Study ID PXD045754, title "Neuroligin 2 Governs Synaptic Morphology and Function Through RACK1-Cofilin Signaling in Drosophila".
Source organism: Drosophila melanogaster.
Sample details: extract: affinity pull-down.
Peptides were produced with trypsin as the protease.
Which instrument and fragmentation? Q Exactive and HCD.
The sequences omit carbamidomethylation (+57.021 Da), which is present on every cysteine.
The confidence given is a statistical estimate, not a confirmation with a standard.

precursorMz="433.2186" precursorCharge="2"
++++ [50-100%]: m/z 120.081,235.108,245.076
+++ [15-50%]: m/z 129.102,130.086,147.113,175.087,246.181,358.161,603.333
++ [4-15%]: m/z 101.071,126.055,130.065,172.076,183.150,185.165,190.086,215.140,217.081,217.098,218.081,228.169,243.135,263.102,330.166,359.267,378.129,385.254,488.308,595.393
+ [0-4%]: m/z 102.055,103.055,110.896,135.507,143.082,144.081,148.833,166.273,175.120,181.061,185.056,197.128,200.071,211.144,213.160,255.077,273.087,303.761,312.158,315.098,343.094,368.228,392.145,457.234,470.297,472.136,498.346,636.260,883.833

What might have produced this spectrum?
#1 DFDEIVK | 98%

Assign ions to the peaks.
102.06 is Imm-E | 120.08 is Imm-F | 129.10 is y1-H2O | 130.09 is y1-NH3 | 147.11 is y1 | 185.17 is IV-CO internal | 213.16 is IV internal | 215.14 is EI-CO internal | 217.08 is DE-CO internal | 228.17 is y2-H2O | 235.11 is a2 | 243.14 is EI internal | 245.08 is DE internal | 246.18 is y2 | 263.10 is b2 | 358.16 is DEI internal | 359.27 is y3 | 378.13 is b3 | 392.15 is FDE internal | 470.30 is y4-H2O | 488.31 is y4 | 603.33 is y5